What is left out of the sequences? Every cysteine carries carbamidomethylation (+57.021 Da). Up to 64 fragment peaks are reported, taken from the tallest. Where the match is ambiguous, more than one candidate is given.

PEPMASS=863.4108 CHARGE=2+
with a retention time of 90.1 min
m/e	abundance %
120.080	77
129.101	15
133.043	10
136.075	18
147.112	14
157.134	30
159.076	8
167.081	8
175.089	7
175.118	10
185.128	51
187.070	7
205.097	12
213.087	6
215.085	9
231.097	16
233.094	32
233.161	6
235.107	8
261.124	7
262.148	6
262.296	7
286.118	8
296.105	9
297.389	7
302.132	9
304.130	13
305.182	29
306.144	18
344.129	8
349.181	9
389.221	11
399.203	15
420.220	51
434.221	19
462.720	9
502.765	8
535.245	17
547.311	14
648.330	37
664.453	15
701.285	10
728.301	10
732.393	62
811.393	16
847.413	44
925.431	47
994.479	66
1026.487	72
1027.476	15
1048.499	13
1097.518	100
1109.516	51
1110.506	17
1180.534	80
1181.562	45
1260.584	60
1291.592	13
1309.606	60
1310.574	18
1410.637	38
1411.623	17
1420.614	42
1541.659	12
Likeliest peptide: IAMTEADFDGQLESAK (0.90)
Chemical formula: C73H116N18O28S; Calculated mass: 1724.7927 Da; Share of listed intensity explained: 51%; Backbone bonds with an ion: 12 of 15; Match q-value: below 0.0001; Observed mass: 1724.807 Da
Fragment annotation:
immonium F	120.080
y1-18	129.101
y1	147.112
a2	157.134
SA internal	159.076
b2	185.128
AD internal	187.070
TE-18 internal	213.087
MT-18 internal	215.085
TE internal	231.097
MT internal	233.094
AMT-18 internal	286.118
TEA internal	302.132
AMT internal	304.130
y3	305.182
b4-18	399.203
y4	434.221
y5	547.311
y7	732.393
y8	847.413
y9	994.479
y10	1109.516
y11	1180.534
y12-18	1291.592
y12	1309.606
y13	1410.637
y14	1541.659

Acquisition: organism=Mytilus edulis. Sample details: material: digestive gland mitochondria; extract: phosphoprotein enrichment; treatment: normoxic control. Proteolysis: trypsin. MS instrument: Q Exactive.